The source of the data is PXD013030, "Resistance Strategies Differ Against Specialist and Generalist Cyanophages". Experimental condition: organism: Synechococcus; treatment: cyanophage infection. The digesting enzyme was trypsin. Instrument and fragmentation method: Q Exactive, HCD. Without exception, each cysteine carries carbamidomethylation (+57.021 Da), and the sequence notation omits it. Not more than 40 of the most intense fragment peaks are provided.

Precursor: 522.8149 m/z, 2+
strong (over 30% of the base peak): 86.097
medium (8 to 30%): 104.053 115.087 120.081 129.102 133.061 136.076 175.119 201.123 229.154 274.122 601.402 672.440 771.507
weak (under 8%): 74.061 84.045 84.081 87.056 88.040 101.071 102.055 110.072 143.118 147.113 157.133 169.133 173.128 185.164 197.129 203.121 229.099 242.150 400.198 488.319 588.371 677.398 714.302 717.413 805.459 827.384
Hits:
* AAMVALSLLR, confident
Precursor error: -0.9 ppm
Matched intensity: 51%
Cleavages seen: 5 of 9
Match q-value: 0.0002
What each peak is: 175.119: y1 | 488.319: y4 | 601.402: y5 | 672.440: y6 | 771.507: y7 | 274.122: b3 | 115.087: a2 | 173.128: internal LS-CO | 201.123: internal LS | 86.097: imm. L/I | 104.053: imm. M